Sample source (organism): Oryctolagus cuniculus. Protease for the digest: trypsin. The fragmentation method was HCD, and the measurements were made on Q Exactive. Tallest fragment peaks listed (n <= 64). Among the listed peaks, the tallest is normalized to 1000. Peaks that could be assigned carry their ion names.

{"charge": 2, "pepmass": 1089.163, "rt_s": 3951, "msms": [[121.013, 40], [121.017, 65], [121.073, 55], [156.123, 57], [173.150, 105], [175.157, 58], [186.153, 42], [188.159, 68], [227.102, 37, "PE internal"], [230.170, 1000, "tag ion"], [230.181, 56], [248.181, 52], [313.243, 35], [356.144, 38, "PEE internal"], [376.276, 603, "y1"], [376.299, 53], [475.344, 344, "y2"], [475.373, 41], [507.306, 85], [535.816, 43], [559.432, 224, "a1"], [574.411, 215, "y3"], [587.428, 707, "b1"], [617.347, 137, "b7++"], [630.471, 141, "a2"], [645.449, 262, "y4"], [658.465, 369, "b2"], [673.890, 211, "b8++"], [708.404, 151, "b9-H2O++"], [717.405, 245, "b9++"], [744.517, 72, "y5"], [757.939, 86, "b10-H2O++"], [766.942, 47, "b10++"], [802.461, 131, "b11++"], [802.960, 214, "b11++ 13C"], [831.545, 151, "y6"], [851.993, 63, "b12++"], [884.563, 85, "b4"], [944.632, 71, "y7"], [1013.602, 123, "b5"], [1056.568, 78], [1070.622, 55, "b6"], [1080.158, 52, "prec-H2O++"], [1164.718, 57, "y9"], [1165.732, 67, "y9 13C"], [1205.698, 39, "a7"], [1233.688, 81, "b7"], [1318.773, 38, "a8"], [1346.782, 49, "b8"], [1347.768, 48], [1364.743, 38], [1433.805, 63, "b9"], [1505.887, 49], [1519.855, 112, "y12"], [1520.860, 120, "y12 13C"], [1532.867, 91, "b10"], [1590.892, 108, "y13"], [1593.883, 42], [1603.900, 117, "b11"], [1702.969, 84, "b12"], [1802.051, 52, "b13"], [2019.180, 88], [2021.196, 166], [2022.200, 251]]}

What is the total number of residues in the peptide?
It has 14 residues.

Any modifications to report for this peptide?
Yes. Present: a TMT 6/10/11-plex tag on the N-terminus, a TMT 6/10/11-plex tag on K1 and a TMT 6/10/11-plex tag on K14.

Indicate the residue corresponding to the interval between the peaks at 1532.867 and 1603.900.
The match is alanine (A): gap 71.033, residue mass 71.037.

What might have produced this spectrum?
#1 [TMT6plex]-K[TMT6plex]APEEGYLSVAVVK[TMT6plex] (99%)

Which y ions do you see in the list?
y1, y2, y3, y4, y5, y6, y7, y9, y12 and y13.

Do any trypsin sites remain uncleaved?
n = 1; after K1.